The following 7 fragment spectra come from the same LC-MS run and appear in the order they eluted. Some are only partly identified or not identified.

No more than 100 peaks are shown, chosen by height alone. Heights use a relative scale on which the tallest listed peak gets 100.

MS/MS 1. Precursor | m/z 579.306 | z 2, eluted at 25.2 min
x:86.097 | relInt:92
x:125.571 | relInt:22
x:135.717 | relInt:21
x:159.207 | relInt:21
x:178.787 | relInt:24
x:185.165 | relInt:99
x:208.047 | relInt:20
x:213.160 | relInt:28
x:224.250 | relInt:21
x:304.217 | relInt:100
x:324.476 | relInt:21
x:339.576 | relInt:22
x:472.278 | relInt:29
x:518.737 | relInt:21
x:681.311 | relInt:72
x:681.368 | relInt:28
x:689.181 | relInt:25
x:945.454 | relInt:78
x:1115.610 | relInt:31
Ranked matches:
- VISGEEAPEVK (prob. 60%)
Peak assignments: a2 = 185.17, imm L/I = 86.10, y9 = 945.45, y4 = 472.28, b2 = 213.16

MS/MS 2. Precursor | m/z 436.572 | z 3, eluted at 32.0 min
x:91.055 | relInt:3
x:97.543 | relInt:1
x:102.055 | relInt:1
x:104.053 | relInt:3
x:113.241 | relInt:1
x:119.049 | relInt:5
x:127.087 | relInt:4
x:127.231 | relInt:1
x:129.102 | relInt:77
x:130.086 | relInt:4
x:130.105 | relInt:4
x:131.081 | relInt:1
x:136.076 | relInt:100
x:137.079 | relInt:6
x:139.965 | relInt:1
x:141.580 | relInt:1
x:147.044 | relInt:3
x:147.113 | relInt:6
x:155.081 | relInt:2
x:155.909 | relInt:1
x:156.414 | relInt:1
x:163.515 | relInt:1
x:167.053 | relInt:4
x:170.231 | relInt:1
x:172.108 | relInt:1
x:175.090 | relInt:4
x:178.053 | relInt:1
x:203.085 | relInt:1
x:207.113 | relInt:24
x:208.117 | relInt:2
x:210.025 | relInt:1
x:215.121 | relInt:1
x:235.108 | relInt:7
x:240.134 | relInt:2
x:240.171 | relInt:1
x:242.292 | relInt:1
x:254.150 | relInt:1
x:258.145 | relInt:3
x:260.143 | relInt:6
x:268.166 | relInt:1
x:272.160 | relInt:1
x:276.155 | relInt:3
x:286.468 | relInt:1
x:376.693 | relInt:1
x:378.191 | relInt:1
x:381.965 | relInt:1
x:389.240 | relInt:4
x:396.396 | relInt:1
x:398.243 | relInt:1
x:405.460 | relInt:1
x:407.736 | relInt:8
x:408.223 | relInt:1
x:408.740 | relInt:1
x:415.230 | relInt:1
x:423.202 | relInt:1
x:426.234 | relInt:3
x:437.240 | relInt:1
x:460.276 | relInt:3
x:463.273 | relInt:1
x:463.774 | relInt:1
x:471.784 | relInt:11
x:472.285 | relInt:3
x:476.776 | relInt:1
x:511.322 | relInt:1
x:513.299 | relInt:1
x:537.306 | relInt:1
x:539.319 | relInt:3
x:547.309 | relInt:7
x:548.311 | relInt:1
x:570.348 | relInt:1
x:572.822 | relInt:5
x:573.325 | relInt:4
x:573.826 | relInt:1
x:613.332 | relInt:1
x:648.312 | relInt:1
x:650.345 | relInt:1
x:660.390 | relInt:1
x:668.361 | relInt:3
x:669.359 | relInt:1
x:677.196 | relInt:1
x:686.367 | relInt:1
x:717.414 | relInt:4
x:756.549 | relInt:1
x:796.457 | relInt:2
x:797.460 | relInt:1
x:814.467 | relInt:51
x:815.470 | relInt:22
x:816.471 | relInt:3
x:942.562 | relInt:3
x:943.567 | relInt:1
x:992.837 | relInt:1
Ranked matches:
- YAMKPGLSALEK (prob. 99%)
Peak assignments: imm Y = 136.08, y1-H2O = 129.10, y8 = 814.47, a2 = 207.11, y8 13C = 815.47, y9²⁺ = 471.78, y8²⁺ = 407.74, b2 = 235.11, y5 = 547.31, y1 = 147.11, internal-MK = 260.14, imm Y 13C = 137.08, y11²⁺ = 572.82, y1-H2O 13C = 130.11, internal-AM-CO = 175.09, y7 = 717.41, internal-PG-CO = 127.09, y11²⁺ 13C = 573.33, y1-NH3 = 130.09, y3 = 389.24, internal-PGLSAL = 539.32, y2 = 276.16, y4 = 460.28, y8 13C2 = 816.47, internal-PGLSA = 426.23, y9 = 942.56, imm M = 104.05, y2-H2O = 258.15, y9²⁺ 13C = 472.29, y8-H2O = 796.46, a2 13C = 208.12, internal-PG = 155.08, internal-PGL = 268.17, y9 13C = 943.57, y8-H2O 13C = 797.46, y6 = 660.39, internal-LSA-H2O = 254.15, y9-NH3²⁺ = 463.27, imm E = 102.06, internal-AM = 203.09, y11²⁺ 13C2 = 573.83, b6 = 648.31, y5 13C = 548.31, y9-NH3²⁺ 13C = 463.77, y10²⁺ = 537.31, internal-LSA = 272.16

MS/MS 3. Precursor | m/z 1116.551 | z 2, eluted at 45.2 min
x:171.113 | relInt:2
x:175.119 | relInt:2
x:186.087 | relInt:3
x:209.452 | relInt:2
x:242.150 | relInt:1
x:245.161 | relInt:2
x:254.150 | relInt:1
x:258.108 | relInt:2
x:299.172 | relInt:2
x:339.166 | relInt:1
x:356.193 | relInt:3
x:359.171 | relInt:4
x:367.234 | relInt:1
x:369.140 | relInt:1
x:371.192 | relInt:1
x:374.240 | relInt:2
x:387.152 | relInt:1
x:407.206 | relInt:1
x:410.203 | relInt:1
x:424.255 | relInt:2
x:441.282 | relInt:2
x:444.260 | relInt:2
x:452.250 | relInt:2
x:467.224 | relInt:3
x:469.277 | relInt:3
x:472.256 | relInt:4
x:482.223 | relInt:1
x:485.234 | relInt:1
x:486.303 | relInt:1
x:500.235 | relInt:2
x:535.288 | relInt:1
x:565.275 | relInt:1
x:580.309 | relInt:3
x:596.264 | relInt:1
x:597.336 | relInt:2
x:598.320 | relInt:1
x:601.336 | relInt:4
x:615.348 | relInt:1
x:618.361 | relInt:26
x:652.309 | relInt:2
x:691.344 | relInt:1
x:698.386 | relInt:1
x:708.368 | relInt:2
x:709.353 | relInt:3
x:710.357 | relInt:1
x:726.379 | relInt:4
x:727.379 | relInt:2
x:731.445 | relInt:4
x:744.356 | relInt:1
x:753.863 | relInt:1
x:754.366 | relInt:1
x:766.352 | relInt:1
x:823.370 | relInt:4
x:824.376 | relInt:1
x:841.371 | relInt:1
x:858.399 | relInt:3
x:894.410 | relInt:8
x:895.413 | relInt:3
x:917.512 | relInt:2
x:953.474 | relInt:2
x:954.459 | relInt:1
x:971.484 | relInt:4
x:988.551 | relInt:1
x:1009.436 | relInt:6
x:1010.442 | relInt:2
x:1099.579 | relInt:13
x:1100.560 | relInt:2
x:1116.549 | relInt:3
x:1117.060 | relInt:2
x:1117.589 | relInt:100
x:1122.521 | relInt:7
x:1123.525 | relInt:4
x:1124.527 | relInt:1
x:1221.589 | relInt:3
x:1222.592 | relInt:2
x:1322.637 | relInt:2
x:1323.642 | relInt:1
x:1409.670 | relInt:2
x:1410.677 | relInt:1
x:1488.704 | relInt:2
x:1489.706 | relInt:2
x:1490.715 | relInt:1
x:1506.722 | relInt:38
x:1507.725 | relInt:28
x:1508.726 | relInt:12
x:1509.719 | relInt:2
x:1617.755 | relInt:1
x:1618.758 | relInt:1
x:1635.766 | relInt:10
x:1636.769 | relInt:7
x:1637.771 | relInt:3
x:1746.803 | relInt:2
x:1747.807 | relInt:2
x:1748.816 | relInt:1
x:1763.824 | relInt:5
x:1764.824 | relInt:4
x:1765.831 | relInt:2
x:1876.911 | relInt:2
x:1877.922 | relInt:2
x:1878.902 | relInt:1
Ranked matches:
- GLGQLQEPSTVLDAGNSGTTMR (prob. 99%)
Peak assignments: y15 = 1506.72, y15 13C = 1507.73, y15 13C2 = 1508.73, y16 = 1635.77, y9 = 894.41, y11 = 1122.52, y16 13C = 1636.77, y10 = 1009.44, y17 = 1763.82, b7 = 726.38, y8 = 823.37, y17 13C = 1764.82, y11 13C = 1123.53, b4 = 356.19, y9 13C = 895.41, b6-NH3 = 580.31, b5 = 469.28, precursor²⁺ = 1116.55, y12 = 1221.59, y16 13C2 = 1637.77, b7-NH3 = 709.35, internal-GQ = 186.09, y17-NH3 = 1746.80, a5 = 441.28, b7-H2O = 708.37, internal-LGQ = 299.17, y17-NH3 13C = 1747.81, y10 13C = 1010.44, b5-NH3 = 452.25, y13 = 1322.64, y18 = 1876.91, y17 13C2 = 1765.83, precursor²⁺ 13C = 1117.06, y18 13C = 1877.92, b2 = 171.11, y14 = 1409.67, y15-NH3 = 1489.71, y15 13C3 = 1509.72, b6 = 597.34, b7 13C = 727.38, y12 13C = 1222.59, internal-QE = 258.11, y1 = 175.12, y6 = 652.31, y15-H2O = 1488.70, internal-QL = 242.15, y16-H2O = 1617.76, y16-H2O 13C = 1618.76, internal-LQE = 371.19, y15²⁺ = 753.86, y8 13C = 824.38, y11 13C2 = 1124.53, y14 13C = 1410.68, y15-NH3 13C = 1490.72, y5 = 565.28, a7 = 698.39, y3 = 407.21, b4-NH3 = 339.17, y15²⁺ 13C = 754.37, y13 13C = 1323.64, y17-NH3 13C2 = 1748.82, y7 = 766.35, b7-NH3 13C = 710.36

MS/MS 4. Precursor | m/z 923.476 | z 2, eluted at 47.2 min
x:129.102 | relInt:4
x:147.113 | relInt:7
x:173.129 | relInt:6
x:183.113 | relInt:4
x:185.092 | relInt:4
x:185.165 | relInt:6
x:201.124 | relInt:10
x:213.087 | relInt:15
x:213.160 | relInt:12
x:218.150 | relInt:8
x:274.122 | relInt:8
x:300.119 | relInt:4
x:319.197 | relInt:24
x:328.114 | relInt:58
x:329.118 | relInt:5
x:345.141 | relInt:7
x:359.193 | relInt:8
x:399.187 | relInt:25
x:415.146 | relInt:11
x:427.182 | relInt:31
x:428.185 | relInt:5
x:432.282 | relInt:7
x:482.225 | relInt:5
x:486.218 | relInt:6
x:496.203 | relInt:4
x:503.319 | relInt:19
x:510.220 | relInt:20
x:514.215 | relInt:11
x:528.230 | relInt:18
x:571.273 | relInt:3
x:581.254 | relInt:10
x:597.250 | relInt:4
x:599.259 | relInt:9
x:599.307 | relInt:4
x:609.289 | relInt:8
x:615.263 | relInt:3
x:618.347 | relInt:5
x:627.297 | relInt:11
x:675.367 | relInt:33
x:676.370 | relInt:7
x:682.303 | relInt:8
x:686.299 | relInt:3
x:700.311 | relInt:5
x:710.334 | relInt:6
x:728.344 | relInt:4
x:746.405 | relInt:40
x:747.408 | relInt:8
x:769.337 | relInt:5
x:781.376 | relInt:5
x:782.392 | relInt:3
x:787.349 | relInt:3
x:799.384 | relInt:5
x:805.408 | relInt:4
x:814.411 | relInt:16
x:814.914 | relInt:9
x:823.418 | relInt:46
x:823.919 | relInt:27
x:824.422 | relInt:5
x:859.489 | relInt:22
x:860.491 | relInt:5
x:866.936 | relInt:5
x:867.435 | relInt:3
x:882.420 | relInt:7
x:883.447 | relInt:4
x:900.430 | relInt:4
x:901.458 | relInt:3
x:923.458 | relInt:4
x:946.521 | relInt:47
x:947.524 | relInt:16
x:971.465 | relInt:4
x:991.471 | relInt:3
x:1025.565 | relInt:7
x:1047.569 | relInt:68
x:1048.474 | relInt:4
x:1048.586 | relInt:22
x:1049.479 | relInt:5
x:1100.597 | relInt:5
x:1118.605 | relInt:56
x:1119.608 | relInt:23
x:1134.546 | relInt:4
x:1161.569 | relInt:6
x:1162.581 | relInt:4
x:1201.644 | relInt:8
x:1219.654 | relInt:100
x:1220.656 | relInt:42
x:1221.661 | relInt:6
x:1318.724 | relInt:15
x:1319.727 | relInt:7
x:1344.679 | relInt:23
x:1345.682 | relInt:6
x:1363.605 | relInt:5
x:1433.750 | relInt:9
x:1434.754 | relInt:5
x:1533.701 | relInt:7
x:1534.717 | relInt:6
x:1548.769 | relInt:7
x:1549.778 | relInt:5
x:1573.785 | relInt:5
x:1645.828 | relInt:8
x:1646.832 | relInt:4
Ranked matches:
- LSPDDVTATSLAGDAITAK (prob. 99%)
Peak assignments: y13 = 1219.65, y11 = 1047.57, internal-PDD = 328.11, y12 = 1118.61, y10 = 946.52, y17²⁺ = 823.42, y13 13C = 1220.66, y8 = 746.41, y7 = 675.37, internal-PDDV = 427.18, y17²⁺ 13C = 823.92, y3 = 319.20, y12 13C = 1119.61, y9 = 859.49, b5-H2O = 510.22, y5 = 503.32, b5 = 528.23, y17-H2O²⁺ = 814.41, y10 13C = 947.52, internal-PD = 213.09, y14 = 1318.72, b6 = 627.30, internal-SPDD = 415.15, b2 = 201.12, y15 = 1433.75, y17-H2O²⁺ 13C = 814.91, y8 13C = 747.41, y13-H2O = 1201.64, b6-H2O = 609.29, y2 = 218.15, y17 = 1645.83, b9-H2O = 882.42, y1 = 147.11, y4 = 432.28, y7 13C = 676.37, y14 13C = 1319.73, y16 = 1548.77, b7-H2O = 710.33, a2 = 173.13, y13 13C2 = 1221.66, y17²⁺ 13C2 = 824.42, y6 = 618.35, y9 13C = 860.49, internal-PDD 13C = 329.12, b8-H2O = 781.38, y16 13C = 1549.78, y15 13C = 1434.75, b8 = 799.38, internal-PDDV 13C = 428.19, y18²⁺ = 866.94, y12-H2O = 1100.60, b7 = 728.34, y1-H2O = 129.10, internal-SPD = 300.12, y17 13C = 1646.83, a6 = 599.31, internal-SP = 185.09, b2-H2O = 183.11, b9 = 900.43, y18²⁺ 13C = 867.44

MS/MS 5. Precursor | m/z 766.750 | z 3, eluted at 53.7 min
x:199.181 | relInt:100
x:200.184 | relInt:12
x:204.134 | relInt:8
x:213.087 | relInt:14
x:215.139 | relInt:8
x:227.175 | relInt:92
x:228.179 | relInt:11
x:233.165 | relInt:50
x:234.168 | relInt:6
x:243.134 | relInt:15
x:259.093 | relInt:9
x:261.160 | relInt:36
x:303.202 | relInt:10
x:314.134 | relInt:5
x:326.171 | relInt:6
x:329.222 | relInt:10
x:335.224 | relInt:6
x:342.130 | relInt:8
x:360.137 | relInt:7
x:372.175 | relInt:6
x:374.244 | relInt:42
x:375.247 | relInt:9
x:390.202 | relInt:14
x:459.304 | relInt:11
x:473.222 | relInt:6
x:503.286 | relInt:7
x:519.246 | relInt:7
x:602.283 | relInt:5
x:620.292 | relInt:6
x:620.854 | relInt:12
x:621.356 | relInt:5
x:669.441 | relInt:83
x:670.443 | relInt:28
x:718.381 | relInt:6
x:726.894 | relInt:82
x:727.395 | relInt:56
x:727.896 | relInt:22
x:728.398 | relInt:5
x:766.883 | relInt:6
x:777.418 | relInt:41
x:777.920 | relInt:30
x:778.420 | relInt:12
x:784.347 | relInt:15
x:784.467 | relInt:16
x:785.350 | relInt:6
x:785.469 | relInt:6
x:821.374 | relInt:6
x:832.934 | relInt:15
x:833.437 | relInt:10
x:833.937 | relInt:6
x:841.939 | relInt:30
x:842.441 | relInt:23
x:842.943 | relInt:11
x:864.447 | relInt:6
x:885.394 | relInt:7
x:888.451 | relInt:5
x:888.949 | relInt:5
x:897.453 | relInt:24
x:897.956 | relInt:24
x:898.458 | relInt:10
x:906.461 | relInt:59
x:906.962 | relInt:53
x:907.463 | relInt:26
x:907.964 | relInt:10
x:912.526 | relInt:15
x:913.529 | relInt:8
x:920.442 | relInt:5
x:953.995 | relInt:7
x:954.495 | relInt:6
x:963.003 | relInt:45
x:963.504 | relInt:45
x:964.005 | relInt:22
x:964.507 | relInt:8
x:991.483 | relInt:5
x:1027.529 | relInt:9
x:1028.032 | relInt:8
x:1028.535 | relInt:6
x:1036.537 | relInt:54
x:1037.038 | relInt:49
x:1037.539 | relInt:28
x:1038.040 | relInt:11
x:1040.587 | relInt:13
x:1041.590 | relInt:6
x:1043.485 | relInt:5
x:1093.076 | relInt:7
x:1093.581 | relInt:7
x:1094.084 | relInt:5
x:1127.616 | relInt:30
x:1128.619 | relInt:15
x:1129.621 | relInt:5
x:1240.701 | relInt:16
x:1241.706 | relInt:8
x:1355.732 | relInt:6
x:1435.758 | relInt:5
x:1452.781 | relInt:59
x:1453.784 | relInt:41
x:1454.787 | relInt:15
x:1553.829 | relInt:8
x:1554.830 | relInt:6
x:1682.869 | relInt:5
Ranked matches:
- ILFLEETPDLSQQDPIRVGK (prob. 99%)
Peak assignments: a2 = 199.18, b2 = 227.18, y6 = 669.44, y13²⁺ = 726.89, y16²⁺ = 906.46, y13 = 1452.78, y13²⁺ 13C = 727.40, y18²⁺ = 1036.54, y16²⁺ 13C = 906.96, internal-LF-CO = 233.17, y18²⁺ 13C = 1037.04, y17²⁺ = 963.00, y17²⁺ 13C = 963.50, b3 = 374.24, y14²⁺ = 777.42, y13 13C = 1453.78, internal-LF = 261.16, y15²⁺ = 841.94, y14²⁺ 13C = 777.92, y10 = 1127.62, y18²⁺ 13C2 = 1037.54, y6 13C = 670.44, y16²⁺ 13C2 = 907.46, y16-H2O²⁺ = 897.45, y16-H2O²⁺ 13C = 897.96, y15²⁺ 13C = 842.44, y13²⁺ 13C2 = 727.90, y17²⁺ 13C2 = 964.01, y11 = 1240.70, y7 = 784.47, internal-LE = 243.13, y8 = 912.53, y13 13C2 = 1454.79, y15-H2O²⁺ = 832.93, y10 13C = 1128.62, internal-FLE = 390.20, internal-PD = 213.09, y9 = 1040.59, a2 13C = 200.18, y14²⁺ 13C2 = 778.42, y11²⁺ = 620.85, y15²⁺ 13C2 = 842.94, y4 = 459.30, b2 13C = 228.18, y18²⁺ 13C3 = 1038.04, y16²⁺ 13C3 = 907.96, y15-H2O²⁺ 13C = 833.44, y3 = 303.20, y16-H2O²⁺ 13C2 = 898.46, b3 13C = 375.25, y18-H2O²⁺ = 1027.53, internal-EE = 259.09, y8 13C = 913.53, y2 = 204.13, y11 13C = 1241.71, y17²⁺ 13C3 = 964.51, y14 = 1553.83, internal-EET-H2O = 342.13, internal-LE-CO = 215.14, y18-H2O²⁺ 13C = 1028.03, y19²⁺ = 1093.08, y17-H2O²⁺ = 954.00, internal-LFLE = 503.29, y19²⁺ 13C = 1093.58, internal-EET = 360.14, internal-FLEE = 519.25, internal-LF-CO 13C = 234.17, y12 = 1355.73, y18-H2O²⁺ 13C2 = 1028.54, y15-H2O²⁺ 13C2 = 833.94, y17-H2O²⁺ 13C = 954.50, y6²⁺ = 335.22, y7 13C = 785.47, y9 13C = 1041.59, y13-NH3²⁺ = 718.38, internal-LEE = 372.18, internal-PDL = 326.17, internal-LEET = 473.22, y14 13C = 1554.83, y19²⁺ 13C2 = 1094.08, y13-NH3 = 1435.76, y10 13C2 = 1129.62, y13²⁺ 13C3 = 728.40, y11²⁺ 13C = 621.36, y15 = 1682.87, internal-TPD = 314.13

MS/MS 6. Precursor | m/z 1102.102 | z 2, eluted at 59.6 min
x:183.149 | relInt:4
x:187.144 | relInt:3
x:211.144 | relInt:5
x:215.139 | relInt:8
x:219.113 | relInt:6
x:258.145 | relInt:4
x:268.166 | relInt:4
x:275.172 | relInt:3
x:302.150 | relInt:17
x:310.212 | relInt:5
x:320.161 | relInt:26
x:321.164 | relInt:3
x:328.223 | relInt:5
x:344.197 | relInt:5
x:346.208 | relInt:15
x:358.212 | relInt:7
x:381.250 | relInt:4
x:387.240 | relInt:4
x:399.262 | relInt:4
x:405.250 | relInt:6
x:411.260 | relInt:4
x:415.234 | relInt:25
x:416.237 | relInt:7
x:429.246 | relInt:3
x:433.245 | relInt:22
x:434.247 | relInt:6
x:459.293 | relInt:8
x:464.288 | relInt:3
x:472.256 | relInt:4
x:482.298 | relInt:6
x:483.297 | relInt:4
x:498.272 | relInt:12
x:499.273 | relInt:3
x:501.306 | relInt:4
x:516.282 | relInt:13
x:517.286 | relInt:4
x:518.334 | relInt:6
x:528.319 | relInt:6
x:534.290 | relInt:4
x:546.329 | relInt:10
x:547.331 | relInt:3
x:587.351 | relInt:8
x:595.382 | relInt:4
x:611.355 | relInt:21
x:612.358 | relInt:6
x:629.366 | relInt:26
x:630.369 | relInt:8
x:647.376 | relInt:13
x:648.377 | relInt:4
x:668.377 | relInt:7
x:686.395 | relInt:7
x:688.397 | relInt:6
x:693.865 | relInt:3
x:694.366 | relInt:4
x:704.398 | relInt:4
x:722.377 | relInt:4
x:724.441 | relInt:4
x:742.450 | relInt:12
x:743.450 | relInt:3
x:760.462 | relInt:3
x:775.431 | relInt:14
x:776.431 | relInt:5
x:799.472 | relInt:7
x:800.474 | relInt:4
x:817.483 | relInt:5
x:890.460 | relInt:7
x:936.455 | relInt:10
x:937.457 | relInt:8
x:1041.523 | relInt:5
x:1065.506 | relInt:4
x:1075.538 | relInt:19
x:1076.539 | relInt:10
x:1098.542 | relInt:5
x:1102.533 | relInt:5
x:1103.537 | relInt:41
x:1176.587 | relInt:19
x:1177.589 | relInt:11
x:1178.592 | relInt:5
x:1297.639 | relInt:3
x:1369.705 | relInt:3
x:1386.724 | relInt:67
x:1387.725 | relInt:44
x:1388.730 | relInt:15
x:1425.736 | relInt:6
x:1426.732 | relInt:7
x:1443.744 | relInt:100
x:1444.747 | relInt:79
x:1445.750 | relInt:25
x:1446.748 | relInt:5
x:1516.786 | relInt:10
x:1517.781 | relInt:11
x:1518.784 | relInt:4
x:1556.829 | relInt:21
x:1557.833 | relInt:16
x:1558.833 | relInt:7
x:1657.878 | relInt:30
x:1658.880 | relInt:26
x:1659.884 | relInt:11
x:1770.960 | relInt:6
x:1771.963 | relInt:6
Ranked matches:
- AFTLITLGPITGQDSTGAIAQK (prob. 99%)
Peak assignments: y15 = 1443.74, y15 13C = 1444.75, y14 = 1386.72, y14 13C = 1387.73, y17 = 1657.88, y17 13C = 1658.88, b3 = 320.16, b6-H2O = 629.37, b4-H2O = 415.23, y15 13C2 = 1445.75, b4 = 433.25, y16 = 1556.83, y11 = 1075.54, y12 = 1176.59, b3-H2O = 302.15, y16 13C = 1557.83, y14 13C2 = 1388.73, y3 = 346.21, y8 = 775.43, b6 = 647.38, b7-H2O = 742.45, y17 13C2 = 1659.88, y12 13C = 1177.59, y11 13C = 1076.54, b5 = 546.33, y6 = 587.35, internal-TL = 215.14, b6-H2O 13C = 630.37, y4 = 459.29, y9 = 890.46, y16 13C2 = 1558.83, y15-H2O 13C = 1426.73, b8-H2O = 799.47, b4-H2O 13C = 416.24, b5-H2O = 528.32, b2 = 219.11, y18 = 1770.96, a5 = 518.33, y18 13C = 1771.96, a4 = 405.25, b4 13C = 434.25, y15-H2O = 1425.74, y7 = 688.40, internal-PI = 211.14, internal-TLI-H2O = 310.21, internal-TLI = 328.22, y12 13C2 = 1178.59, y8 13C = 776.43, b8 = 817.48, y15 13C3 = 1446.75, internal-LGP = 268.17, internal-PI-CO = 183.15, y14²⁺ 13C = 694.37, y15²⁺ = 722.38, b8-H2O 13C = 800.47, b6 13C = 648.38, y2-NH3 = 258.15, internal-LGPI = 381.25, b5 13C = 547.33, y2 = 275.17, b3 13C = 321.16, b7-H2O 13C = 743.45, y14²⁺ = 693.87, y14-NH3 = 1369.71, b7 = 760.46, internal-TL-CO = 187.14

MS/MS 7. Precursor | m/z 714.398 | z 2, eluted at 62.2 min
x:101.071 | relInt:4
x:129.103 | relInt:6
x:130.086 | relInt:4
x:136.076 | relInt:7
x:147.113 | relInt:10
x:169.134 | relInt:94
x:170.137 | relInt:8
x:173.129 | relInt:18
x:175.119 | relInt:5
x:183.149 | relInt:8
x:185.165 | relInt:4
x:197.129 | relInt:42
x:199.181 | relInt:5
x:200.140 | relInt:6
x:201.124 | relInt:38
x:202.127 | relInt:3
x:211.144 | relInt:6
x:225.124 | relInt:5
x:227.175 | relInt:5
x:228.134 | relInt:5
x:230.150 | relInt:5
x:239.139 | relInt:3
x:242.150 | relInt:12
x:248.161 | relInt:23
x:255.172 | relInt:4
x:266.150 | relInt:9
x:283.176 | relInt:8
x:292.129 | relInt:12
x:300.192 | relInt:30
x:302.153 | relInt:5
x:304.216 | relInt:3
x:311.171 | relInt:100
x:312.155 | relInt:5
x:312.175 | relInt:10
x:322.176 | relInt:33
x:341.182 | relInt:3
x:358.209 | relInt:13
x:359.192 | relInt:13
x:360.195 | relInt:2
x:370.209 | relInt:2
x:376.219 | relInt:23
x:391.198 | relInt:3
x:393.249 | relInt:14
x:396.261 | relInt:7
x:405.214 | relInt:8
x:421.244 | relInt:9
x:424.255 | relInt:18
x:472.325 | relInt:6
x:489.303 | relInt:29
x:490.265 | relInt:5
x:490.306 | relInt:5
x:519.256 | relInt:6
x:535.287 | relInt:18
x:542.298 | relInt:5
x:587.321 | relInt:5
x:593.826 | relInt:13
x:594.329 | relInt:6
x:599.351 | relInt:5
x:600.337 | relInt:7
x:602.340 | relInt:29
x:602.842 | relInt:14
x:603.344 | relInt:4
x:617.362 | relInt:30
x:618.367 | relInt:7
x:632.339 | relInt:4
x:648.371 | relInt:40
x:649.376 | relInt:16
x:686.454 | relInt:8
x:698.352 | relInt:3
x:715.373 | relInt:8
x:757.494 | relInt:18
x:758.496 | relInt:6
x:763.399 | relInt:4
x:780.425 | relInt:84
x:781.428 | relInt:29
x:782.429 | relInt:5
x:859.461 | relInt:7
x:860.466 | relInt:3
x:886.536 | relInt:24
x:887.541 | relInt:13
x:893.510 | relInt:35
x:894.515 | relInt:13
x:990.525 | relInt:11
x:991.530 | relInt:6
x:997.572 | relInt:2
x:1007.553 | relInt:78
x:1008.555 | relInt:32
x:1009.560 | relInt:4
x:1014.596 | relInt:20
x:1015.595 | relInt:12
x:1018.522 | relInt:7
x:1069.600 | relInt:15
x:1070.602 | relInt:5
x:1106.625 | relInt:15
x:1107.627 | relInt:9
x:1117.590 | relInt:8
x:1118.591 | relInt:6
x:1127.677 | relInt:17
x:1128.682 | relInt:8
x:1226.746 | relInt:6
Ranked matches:
- [Gln->pyro-Glu]-QLPVNLYQIQTK (prob. 99%)
Peak assignments: internal-PVN = 311.17, y6 = 780.43, y8 = 1007.55, a2 = 197.13, b6 = 648.37, y7 = 893.51, b3 = 322.18, y8 13C = 1008.56, y5 = 617.36, y10²⁺ = 602.34, y6 13C = 781.43, y4 = 489.30, y2 = 248.16, y3 = 376.22, internal-LPVN = 424.26, b5 = 535.29, b6 13C = 649.38, y9 = 1106.63, y10²⁺ 13C = 602.84, a4 = 393.25, y3-NH3 = 359.19, y10-NH3²⁺ = 593.83, y3-H2O = 358.21, y7 13C = 894.52, internal-YQ = 292.13, internal-QI = 242.15, y8-NH3 = 990.53, y1 = 147.11, internal-PVN 13C = 312.18, y9 13C = 1107.63, b4 = 421.24, internal-LYQ = 405.21, internal-LP-CO = 183.15, internal-PVNLYQ = 715.37, y5 13C = 618.37, y5-NH3 = 600.34, imm Y = 136.08, y10-NH3²⁺ 13C = 594.33, y1-H2O = 129.10, internal-NL-CO = 200.14, internal-LP = 211.14, y8-NH3 13C = 991.53, internal-NLYQ = 519.26, b2 = 225.12, y4 13C = 490.31, y2-H2O = 230.15, y6 13C2 = 782.43, internal-NL = 228.13, internal-PVNLY = 587.32, internal-VNLY = 490.27, y5-H2O = 599.35, y8 13C2 = 1009.56, y10²⁺ 13C2 = 603.34, imm Q = 101.07, y1-NH3 = 130.09, y6-NH3 = 763.40, internal-NLY = 391.20, internal-QIQ = 370.21, y3-NH3 13C = 360.20
Further peaks fit a co-eluting peptide: SLVLQEATLALLR, charge 2, m/z 713.93; its peaks: y1 = 175.12, b2 = 201.12, b3 = 300.19, y4 = 472.33, y6 = 686.45, y7 = 757.49, y8 = 886.54, y9 = 1014.60, y10 = 1127.68, y11 = 1226.75

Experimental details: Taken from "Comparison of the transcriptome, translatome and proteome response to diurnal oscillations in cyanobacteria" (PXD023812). Source organism: Synechocystis sp. PCC 6803 substr. GT-I. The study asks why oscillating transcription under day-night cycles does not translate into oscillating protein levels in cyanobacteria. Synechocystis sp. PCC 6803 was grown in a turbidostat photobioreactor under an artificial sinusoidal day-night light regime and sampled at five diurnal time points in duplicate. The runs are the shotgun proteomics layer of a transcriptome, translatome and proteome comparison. The sample: strain: PCC 6803 substrain GT-I; material: cells; medium: BG-11; setting: turbidostat photobioreactor, artificial day-night light regime, 7% CO2. The sample was digested using trypsin. The peptide ions were fragmented by HCD; the mass spectrometer was Q Exactive HF.